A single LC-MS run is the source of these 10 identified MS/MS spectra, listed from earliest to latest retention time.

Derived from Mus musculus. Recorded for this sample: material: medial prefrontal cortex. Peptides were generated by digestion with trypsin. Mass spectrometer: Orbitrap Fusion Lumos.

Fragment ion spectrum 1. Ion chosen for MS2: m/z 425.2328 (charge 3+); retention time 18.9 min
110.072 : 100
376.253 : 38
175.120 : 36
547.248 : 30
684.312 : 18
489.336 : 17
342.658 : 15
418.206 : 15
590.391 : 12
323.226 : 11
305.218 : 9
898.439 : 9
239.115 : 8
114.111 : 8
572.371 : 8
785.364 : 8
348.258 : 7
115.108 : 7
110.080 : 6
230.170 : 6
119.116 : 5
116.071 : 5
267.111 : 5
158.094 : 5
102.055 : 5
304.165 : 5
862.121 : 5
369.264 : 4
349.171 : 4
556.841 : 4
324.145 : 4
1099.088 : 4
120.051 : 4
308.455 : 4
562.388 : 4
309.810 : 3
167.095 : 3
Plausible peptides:
#1 (tmtpro)-ALTHENER, 99%
Mods: a TMTpro tag on the N-terminus | Calculated mass: 1272.6747 Da | Precursor error: +1.5 ppm | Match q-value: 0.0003 | Protein: Optineurin (Optn, Q8K3K8)
Peaks accounted for: [(102.06, "imm(E)"), (110.07, "imm(H)"), (158.09, "y1-NH3"), (175.12, "y1"), (239.12, "TH internal"), (267.11, "HE internal"), (304.17, "y2"), (305.22, "whole tag"), (342.66, "y5 2+"), (348.26, "a1"), (376.25, "b1"), (418.21, "y3"), (489.34, "b2"), (547.25, "y4"), (562.39, "a3"), (572.37, "b3-H2O"), (590.39, "b3"), (684.31, "y5"), (785.36, "y6"), (898.44, "y7")]

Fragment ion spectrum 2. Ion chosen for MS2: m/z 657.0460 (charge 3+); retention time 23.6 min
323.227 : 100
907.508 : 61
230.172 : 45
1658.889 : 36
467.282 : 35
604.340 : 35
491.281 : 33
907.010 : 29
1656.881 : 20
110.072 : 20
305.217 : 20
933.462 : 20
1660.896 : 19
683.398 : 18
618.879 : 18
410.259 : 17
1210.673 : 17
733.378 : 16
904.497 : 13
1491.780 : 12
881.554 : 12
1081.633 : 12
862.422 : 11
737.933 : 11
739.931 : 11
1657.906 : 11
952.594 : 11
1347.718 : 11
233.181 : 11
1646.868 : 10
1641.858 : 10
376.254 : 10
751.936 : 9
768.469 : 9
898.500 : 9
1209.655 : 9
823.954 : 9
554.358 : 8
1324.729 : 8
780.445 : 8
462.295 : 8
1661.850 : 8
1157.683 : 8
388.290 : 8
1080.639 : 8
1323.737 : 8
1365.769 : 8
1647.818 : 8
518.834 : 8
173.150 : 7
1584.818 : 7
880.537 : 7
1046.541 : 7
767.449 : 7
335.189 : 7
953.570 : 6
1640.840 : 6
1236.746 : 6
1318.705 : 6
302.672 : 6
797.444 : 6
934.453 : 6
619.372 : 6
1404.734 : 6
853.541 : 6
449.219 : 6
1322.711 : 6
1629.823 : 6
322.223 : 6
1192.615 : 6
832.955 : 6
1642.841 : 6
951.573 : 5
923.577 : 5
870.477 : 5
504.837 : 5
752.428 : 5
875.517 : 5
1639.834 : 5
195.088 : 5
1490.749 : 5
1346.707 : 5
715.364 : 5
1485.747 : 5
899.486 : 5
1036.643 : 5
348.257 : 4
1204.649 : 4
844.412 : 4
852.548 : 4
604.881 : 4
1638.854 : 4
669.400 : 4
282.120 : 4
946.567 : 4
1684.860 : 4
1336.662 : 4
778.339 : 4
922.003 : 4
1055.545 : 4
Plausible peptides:
#1 (tmtpro)-LQEK(tmtpro)EEC(cam)LRR, 90%
Mods: a TMTpro tag on the N-terminus, a TMTpro tag on K4 and carbamidomethylation on C7 | Calculated mass: 1968.1072 Da | Precursor error: +4.6 ppm | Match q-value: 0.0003 | Protein: Myosin phosphatase Rho-interacting protein (Mprip, Q5SWZ5)
Peaks accounted for: [(302.67, "y4 2+"), (305.22, "whole tag"), (554.36, "b4 2+"), (604.34, "y4"), (618.88, "b5 2+"), (683.40, "b6 2+"), (715.36, "y5-H2O"), (733.38, "y5"), (844.41, "y6-H2O"), (862.42, "y6"), (1236.75, "b5")]

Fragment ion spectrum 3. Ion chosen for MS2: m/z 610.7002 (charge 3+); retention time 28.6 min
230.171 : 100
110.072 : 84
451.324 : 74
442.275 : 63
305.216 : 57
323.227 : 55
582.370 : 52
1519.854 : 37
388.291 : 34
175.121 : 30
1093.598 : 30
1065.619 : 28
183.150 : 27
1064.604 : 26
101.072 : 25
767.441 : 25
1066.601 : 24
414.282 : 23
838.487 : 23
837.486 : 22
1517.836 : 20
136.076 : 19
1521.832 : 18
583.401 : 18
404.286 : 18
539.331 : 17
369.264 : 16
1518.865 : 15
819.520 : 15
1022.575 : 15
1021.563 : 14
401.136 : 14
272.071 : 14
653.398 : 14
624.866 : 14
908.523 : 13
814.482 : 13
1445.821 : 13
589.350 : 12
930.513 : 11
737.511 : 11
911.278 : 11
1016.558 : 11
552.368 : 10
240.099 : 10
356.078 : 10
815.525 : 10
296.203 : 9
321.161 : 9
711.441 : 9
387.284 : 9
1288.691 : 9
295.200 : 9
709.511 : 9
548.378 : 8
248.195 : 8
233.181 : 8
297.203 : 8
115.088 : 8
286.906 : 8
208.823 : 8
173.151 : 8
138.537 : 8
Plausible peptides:
#1 (tmtpro)-K(tmtpro)YYNAMK(tmtpro), 99%
Mods: a TMTpro tag on the N-terminus, a TMTpro tag on K1 and a TMTpro tag on K7 | Calculated mass: 1829.0691 Da | Precursor error: +5.3 ppm | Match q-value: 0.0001
Peaks accounted for: [(136.08, "imm(Y)"), (305.22, "whole tag"), (369.26, "b1 2+"), (442.28, "b2-NH3 2+"), (451.32, "y1"), (582.37, "y2"), (589.35, "b4 2+"), (624.87, "b5 2+"), (653.40, "y3"), (709.51, "a1"), (737.51, "b1"), (767.44, "y4"), (930.51, "y5")]

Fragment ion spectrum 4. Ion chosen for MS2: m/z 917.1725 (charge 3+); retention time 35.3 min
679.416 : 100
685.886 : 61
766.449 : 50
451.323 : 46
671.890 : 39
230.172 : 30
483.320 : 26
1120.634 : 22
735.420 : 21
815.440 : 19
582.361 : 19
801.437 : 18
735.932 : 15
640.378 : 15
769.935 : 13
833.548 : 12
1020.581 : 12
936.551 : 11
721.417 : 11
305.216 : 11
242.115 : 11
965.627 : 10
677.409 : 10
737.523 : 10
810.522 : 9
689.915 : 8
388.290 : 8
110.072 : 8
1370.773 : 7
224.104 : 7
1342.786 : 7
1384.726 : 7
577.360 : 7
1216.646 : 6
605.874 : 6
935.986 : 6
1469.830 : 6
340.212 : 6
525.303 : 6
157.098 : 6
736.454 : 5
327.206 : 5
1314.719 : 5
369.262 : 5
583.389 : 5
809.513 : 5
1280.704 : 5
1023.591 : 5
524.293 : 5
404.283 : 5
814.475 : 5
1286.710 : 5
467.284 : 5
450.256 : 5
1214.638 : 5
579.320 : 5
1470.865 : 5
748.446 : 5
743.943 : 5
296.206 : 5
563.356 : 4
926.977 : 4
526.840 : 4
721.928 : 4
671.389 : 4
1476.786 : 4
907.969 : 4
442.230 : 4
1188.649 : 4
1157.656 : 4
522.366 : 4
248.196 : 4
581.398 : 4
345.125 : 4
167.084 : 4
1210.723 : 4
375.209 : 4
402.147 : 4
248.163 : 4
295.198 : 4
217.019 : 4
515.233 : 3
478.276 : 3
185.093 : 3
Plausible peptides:
#1 (tmtpro)-K(tmtpro)LDSTGC(cam)VC(cam)PSGLSPMK(tmtpro), 99%
Mods: a TMTpro tag on the N-terminus, a TMTpro tag on K1, carbamidomethylation on C7, carbamidomethylation on C9 and a TMTpro tag on K17 | Calculated mass: 2748.4794 Da | Precursor error: +5.9 ppm | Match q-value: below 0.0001 | Protein: Astrotactin-1 (Astn1, Q61137)
Peaks accounted for: [(157.10, "PS-CO internal"), (167.08, "PS-H2O internal"), (185.09, "PS internal"), (224.10, "PSG-H2O internal"), (242.12, "PSG internal"), (305.22, "whole tag"), (340.21, "y3 2+"), (345.13, "C(cam)PS internal"), (369.26, "b1 2+"), (375.21, "y4-NH3 2+"), (402.15, "C(cam)PSG internal"), (442.23, "PSGLS internal"), (451.32, "y1"), (483.32, "b3 2+"), (526.84, "b4 2+"), (577.36, "b5 2+"), (582.36, "y2"), (605.87, "b6 2+"), (679.42, "y3"), (685.89, "b7 2+"), (735.42, "b8 2+"), (737.52, "b1"), (748.45, "y4-H2O"), (766.45, "y4"), (815.44, "b9 2+"), (926.98, "b12-H2O 2+"), (935.99, "b12 2+"), (936.55, "y6"), (965.63, "b3"), (1023.59, "y7"), (1120.63, "y8"), (1210.72, "b6"), (1370.77, "b7"), (1469.83, "b8")]

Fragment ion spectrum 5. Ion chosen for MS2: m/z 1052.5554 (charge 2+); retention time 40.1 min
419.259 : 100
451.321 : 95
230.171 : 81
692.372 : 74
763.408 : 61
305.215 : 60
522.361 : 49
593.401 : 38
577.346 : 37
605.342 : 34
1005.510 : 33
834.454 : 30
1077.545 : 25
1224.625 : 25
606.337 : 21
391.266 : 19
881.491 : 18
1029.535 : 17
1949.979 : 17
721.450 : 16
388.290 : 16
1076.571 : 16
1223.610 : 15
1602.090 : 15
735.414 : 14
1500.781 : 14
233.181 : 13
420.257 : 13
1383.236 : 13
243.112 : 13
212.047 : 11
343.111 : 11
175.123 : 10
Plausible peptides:
#1 (tmtpro)-NWSAAGNAFC(cam)QAAK(tmtpro), 99%
Mods: a TMTpro tag on the N-terminus, carbamidomethylation on C10 and a TMTpro tag on K14 | Calculated mass: 2103.0817 Da | Precursor error: +6.9 ppm | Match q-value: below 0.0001 | Protein: Beta-soluble NSF attachment protein (Napb, P28663)
Peaks accounted for: [(243.11, "AGN internal"), (305.22, "whole tag"), (391.27, "a1"), (419.26, "b1"), (451.32, "y1"), (522.36, "y2"), (577.35, "a2"), (593.40, "y3"), (605.34, "b2"), (692.37, "b3"), (721.45, "y4"), (735.41, "a4"), (763.41, "b4"), (834.45, "b5"), (881.49, "y5"), (1005.51, "b7"), (1223.61, "b9")]

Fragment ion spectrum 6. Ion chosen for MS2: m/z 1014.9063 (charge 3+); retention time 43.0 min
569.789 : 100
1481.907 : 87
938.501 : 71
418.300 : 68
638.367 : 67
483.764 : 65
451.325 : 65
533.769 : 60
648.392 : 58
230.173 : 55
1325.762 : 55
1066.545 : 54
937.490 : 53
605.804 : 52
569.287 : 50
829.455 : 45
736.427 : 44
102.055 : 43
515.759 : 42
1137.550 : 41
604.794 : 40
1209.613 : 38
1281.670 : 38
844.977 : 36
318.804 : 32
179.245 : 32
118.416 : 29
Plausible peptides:
#1 (tmtpro)-LTESSDEAAAVALPEEELK(tmtpro)K(tmtpro), 90%
Mods: a TMTpro tag on the N-terminus, a TMTpro tag on K19 and a TMTpro tag on K20 | Calculated mass: 3041.6954 Da | Precursor error: +0.5 ppm | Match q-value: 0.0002 | Protein: Rab3 GTPase-activating protein catalytic subunit (Rab3gap1, A0A1D5RLG3)
Peaks accounted for: [(102.06, "imm(E)"), (418.30, "b1"), (451.33, "y1"), (648.39, "b3"), (937.49, "b6"), (1066.55, "b7"), (1137.55, "b8")]

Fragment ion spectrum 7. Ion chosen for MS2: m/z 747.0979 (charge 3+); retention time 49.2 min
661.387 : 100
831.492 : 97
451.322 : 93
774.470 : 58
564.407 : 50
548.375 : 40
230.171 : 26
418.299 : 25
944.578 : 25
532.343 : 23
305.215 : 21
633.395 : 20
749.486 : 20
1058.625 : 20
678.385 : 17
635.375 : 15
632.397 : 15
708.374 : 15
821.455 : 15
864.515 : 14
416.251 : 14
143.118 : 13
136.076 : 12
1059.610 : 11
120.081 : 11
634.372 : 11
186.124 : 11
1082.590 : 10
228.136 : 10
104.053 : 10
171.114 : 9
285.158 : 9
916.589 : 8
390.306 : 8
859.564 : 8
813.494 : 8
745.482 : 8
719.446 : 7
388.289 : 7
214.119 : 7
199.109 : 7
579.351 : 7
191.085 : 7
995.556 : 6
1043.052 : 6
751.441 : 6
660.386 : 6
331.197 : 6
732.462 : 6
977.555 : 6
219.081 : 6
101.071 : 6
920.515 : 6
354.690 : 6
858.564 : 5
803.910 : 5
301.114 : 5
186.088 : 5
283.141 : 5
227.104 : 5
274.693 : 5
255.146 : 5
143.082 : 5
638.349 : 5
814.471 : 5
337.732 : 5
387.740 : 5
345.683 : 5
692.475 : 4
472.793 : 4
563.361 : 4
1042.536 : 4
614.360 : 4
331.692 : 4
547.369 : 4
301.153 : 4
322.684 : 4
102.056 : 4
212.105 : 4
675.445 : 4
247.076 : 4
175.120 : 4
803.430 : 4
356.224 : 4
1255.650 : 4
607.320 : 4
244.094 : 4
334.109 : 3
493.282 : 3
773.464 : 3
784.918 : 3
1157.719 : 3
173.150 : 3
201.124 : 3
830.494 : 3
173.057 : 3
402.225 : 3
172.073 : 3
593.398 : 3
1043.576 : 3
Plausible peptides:
#1 (tmtpro)-LNEIGLNVSMDGQLK(tmtpro), 99%
Mods: a TMTpro tag on the N-terminus and a TMTpro tag on K15 | Calculated mass: 2238.2539 Da | Precursor error: +8.0 ppm | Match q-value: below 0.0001
Peaks accounted for: [(101.07, "imm(Q)"), (102.06, "imm(E)"), (104.05, "imm(M)"), (143.12, "IG-CO internal"), (171.11, "IG internal"), (173.06, "DG internal"), (186.09, "GQ internal"), (186.12, "NV-CO internal"), (191.09, "SM-CO internal"), (214.12, "NV internal"), (219.08, "SM internal"), (228.14, "LN internal"), (244.09, "NE internal"), (247.08, "MD internal"), (283.14, "NVS-H2O internal"), (285.16, "GLN internal"), (301.11, "DGQ internal"), (301.15, "NVS internal"), (305.22, "whole tag"), (334.11, "SMD internal"), (390.31, "a1"), (418.30, "b1"), (451.32, "y1"), (532.34, "b2"), (564.41, "y2"), (633.40, "a3"), (661.39, "b3"), (675.45, "y3-NH3"), (732.46, "y4-NH3"), (749.49, "y4"), (774.47, "b4"), (814.47, "b5-NH3"), (831.49, "b5"), (864.52, "y5"), (944.58, "b6"), (977.56, "y6-H2O"), (995.56, "y6"), (1058.63, "b7"), (1082.59, "y7")]

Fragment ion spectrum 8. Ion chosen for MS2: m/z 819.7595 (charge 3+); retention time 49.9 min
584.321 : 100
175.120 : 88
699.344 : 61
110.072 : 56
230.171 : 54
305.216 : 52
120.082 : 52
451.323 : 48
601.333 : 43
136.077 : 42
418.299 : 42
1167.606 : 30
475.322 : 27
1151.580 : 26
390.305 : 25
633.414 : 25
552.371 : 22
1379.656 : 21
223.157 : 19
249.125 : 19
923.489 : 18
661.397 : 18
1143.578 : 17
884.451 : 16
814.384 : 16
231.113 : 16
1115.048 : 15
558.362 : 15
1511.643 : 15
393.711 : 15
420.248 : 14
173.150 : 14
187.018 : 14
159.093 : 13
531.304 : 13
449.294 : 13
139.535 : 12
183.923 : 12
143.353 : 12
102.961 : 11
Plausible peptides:
#1 (tmtpro)-LGWFDC(cam)QK(tmtpro)DDYVFR, 99%
Mods: a TMTpro tag on the N-terminus, carbamidomethylation on C6 and a TMTpro tag on K8 | Calculated mass: 2456.2444 Da | Precursor error: +5.0 ppm | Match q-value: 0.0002 | Protein: Exportin-7 (Xpo7, Q9EPK7)
Peaks accounted for: [(120.08, "imm(F)"), (136.08, "imm(Y)"), (159.09, "imm(W)"), (175.12, "y1"), (305.22, "whole tag"), (390.31, "a1"), (418.30, "b1"), (475.32, "b2"), (584.32, "y4"), (633.41, "a3"), (661.40, "b3"), (699.34, "y5"), (814.38, "y6"), (923.49, "b5")]

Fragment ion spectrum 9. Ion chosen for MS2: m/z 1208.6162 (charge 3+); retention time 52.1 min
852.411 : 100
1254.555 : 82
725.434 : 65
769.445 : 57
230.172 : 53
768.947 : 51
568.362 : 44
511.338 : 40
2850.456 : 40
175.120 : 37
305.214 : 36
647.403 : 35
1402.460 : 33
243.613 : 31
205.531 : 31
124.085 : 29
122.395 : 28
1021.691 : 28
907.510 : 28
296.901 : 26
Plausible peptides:
#1 (tmtpro)-ANK(tmtpro)VNWQSYLQGQMISAEDC(cam)EFIQR, 90%
Mods: a TMTpro tag on the N-terminus, a TMTpro tag on K3 and carbamidomethylation on C20 | Calculated mass: 3622.8158 Da | Precursor error: +3.0 ppm | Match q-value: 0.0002 | Protein: V-type proton ATPase subunit H (Atp6v1h, Q8BVE3)
Peaks accounted for: [(175.12, "y1"), (511.34, "b4 2+"), (568.36, "b5 2+"), (725.43, "b7 2+"), (768.95, "b8 2+"), (769.45, "b8 2+ M+1"), (852.41, "y6"), (1254.56, "y10")]

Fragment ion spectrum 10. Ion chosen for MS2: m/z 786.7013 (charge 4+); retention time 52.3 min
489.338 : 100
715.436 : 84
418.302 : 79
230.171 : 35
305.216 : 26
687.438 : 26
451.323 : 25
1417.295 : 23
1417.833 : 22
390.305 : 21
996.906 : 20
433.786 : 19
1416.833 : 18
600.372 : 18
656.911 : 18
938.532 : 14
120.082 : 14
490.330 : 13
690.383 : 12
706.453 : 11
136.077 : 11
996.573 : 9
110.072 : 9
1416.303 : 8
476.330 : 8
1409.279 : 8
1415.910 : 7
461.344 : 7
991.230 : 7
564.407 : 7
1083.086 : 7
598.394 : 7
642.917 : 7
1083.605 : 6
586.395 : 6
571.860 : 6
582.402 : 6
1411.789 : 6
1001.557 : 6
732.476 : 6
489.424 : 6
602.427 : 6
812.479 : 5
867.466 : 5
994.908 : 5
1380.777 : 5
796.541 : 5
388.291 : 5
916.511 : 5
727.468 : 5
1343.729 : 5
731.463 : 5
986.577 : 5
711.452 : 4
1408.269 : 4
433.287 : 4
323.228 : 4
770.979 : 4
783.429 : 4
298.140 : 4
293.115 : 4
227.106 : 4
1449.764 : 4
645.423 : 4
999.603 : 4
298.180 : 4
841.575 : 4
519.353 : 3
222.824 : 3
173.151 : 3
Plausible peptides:
#1 (tmtpro)-K(tmtpro)EIYGLVETFNFRPNEFK(tmtpro), 99%
Mods: a TMTpro tag on the N-terminus, a TMTpro tag on K1 and a TMTpro tag on K18 | Calculated mass: 3142.7637 Da | Precursor error: +3.9 ppm | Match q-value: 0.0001 | Protein: ATP synthase mitochondrial F1 complex assembly factor 1 (Atpaf1, Q811I0)
Peaks accounted for: [(120.08, "imm(F)"), (136.08, "imm(Y)"), (305.22, "whole tag"), (433.79, "b2 2+"), (451.32, "y1"), (490.33, "b3 2+"), (571.86, "b4 2+"), (598.39, "y2"), (600.37, "b5 2+"), (656.91, "b6 2+"), (706.45, "b7 2+"), (770.98, "b8 2+"), (812.48, "b9-H2O 2+"), (938.53, "y5"), (1001.56, "y14 2+"), (1083.09, "y15 2+")]